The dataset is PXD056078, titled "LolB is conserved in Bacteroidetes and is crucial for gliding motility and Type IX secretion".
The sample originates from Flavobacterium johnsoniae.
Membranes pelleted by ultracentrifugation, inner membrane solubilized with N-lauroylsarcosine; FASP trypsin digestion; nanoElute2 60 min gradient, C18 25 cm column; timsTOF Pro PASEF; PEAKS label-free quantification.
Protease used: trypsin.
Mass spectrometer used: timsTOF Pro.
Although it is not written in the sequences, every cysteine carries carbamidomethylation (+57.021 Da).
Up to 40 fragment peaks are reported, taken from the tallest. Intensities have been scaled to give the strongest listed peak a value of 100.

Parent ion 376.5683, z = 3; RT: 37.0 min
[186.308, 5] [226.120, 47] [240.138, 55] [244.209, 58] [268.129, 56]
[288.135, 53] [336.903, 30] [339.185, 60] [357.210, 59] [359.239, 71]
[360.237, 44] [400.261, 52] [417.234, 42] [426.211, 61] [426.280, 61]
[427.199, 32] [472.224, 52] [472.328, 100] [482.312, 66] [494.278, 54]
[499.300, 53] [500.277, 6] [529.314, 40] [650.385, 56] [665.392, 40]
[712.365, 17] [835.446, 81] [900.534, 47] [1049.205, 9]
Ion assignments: y3 at 359.239, y4 at 472.328, y7 at 900.534, b3 at 357.210
Plausible peptides:
1. VKEWIIAIR (98%)
Mods: none
Formula: C54H90N14O12
Mass error: -2.8 ppm
Protein match: Penicillin-binding protein 1A (mrcA, Q8KRN9)
Residues: 157-165
Species: Flavobacterium johnsoniae
Measured neutral mass: 1126.683 Da
Order not shown by the fragments: V1-K2, W4-I5, A7-R9